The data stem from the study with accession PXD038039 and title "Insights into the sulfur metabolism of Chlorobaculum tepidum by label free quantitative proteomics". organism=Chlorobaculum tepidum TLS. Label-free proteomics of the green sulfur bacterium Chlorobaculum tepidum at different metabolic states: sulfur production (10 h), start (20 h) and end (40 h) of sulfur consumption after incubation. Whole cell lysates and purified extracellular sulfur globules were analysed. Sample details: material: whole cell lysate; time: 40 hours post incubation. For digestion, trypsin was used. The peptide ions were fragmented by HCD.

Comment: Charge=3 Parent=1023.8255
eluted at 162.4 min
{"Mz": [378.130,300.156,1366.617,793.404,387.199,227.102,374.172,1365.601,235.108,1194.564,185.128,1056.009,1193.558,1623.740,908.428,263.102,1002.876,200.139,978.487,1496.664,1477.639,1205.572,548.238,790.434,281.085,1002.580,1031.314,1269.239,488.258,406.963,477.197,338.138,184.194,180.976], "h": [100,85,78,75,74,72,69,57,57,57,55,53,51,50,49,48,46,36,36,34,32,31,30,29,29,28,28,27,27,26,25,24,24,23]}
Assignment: AIDFDVVSNPEFLKEGDAVDDFMKPDR [high]
PTMs: none
Error: +3.6 ppm
Matched intensity: 47%
Protein: UDP-glucose 6-dehydrogenase (CT1177, Q8KD77)
Protein positions: 144-170
Organism: Chlorobaculum tepidum
Stretches of unproven order: A1-I2, F4-E15, G16-D17, A18-D20, F22-K24, P25-R27
Peak annotations: 387.199 = y3, 793.404 = y6, 908.428 = y7, 1193.558 = y10, 1365.601 = y12, 185.128 = b2, 300.156 = b3, 1477.639 = y13-NH3, 374.172 = internal PEF, 378.130 = internal DFD, 477.197 = internal DFDV, 1194.564 = y10+i